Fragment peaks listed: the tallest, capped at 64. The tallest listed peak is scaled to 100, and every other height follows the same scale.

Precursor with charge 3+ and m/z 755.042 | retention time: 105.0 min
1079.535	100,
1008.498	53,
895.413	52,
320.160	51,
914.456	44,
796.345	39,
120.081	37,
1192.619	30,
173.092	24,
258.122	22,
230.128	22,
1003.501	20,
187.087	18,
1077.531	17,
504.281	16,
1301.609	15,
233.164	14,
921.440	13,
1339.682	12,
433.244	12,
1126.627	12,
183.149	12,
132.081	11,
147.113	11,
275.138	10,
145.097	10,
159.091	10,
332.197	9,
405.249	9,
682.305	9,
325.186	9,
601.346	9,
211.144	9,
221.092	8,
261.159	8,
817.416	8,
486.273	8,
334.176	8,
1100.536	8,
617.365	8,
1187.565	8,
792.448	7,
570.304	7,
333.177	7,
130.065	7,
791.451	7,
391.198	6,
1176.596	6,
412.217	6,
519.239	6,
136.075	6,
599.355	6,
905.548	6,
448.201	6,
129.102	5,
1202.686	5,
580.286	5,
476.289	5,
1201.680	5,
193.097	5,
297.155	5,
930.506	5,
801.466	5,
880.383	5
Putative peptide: AWGSDIGPDHTPVEAGLGWAVK - 0.90
Molecular formula: C103H151N27O31; Calculated monoisotopic mass: 2262.1069 Da; Matched intensity: 14%; Bond coverage: 6 of 21; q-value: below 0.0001
Assigned peaks:
y1-H2O: 129.102
y1: 147.113
W immonium: 159.091
a2: 230.128
b2: 258.122
y4-NH3: 486.273
y8: 801.466
y16²⁺: 817.416
y9: 930.506
y20²⁺: 1003.501
y11: 1126.627
Another precursor seems to contribute: YGIVGVGEAIGDGFR (2+), giving b2 221.092, b3 334.176, b4 433.244, y9 921.440, y11 1077.531, y12 1176.596

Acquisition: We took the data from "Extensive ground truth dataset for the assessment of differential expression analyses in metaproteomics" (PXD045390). Peptides were generated by digestion with trypsin. The instrument was Orbitrap Exploris 480, and the fragmentation method was HCD.